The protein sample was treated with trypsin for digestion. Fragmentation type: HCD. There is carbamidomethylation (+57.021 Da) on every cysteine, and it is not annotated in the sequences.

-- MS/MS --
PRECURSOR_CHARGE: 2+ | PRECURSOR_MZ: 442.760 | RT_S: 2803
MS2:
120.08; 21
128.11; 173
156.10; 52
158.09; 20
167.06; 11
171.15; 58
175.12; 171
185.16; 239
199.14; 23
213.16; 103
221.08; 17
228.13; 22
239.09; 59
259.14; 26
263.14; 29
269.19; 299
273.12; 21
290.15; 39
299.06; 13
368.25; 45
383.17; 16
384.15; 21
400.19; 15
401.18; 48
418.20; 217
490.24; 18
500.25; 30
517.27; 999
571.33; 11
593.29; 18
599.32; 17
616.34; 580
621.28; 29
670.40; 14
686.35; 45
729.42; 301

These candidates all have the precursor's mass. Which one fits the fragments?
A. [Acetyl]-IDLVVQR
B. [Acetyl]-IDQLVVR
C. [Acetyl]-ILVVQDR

Option C: [Acetyl]-ILVVQDR. The b and y ion matches total 3 for A, 3 for B and 10 for C.

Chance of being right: 90%
Peak annotations: a1 128.11, b1 156.10, y1-NH3 158.09, int. VV-CO 171.15, y1 175.12, int. LV-CO 185.16, int. VV 199.14, int. LV 213.16, int. VQ 228.13, y4++ 259.14, b2 269.19, y2-NH3 273.12, y2 290.15, b3 368.25, y3-H2O 400.19, y3-NH3 401.18, y3 418.20, y4-NH3 500.25, y4 517.27, y5-NH3 599.32, y5 616.34, y6 729.42